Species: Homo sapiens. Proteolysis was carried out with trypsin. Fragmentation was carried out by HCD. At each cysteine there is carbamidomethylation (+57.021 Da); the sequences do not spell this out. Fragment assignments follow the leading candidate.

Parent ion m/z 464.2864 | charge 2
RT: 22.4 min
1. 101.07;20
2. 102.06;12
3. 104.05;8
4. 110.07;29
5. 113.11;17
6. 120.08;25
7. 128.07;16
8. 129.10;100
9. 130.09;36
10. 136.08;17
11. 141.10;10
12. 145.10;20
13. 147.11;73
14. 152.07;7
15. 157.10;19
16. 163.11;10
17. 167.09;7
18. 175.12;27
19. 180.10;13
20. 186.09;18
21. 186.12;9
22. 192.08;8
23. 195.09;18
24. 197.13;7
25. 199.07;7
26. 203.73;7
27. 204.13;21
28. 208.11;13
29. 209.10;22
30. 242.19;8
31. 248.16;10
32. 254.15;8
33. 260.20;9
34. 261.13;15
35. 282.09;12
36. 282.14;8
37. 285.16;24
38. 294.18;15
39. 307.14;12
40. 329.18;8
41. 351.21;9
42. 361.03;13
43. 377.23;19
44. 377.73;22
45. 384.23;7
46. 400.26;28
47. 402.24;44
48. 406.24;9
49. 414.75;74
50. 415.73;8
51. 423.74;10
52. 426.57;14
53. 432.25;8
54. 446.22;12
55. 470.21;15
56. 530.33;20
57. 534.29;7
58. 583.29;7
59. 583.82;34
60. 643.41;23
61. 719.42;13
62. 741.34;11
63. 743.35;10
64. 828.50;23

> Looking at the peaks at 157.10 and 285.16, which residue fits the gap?
The gap is 128.06, which matches glutamine (Q), residue mass 128.06.

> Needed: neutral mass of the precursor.
It is 926.558 Da, since (m/z − 1.00728) × 2 gives that value.

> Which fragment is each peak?
y1 147.11, y2 204.13, y4 402.24, y5 530.33, y6 643.41, y8 828.50, y8^2+ 414.75, b2 157.10, b3 285.16, y1-NH3 130.09, y2-H2O 186.12, y4-H2O 384.23, y7-H2O^2+ 377.23, y7-NH3^2+ 377.73, y8-NH3^2+ 406.24, a2 129.10, int GQ 186.09, int LK 242.19, immonium Q 101.07

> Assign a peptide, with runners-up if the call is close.
VGQLKPTGK (secure, 99%)

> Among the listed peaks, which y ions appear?
y1, y2, y4, y5, y6 and y8.

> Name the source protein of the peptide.
Nestin (NES, P48681), residues 611 to 619.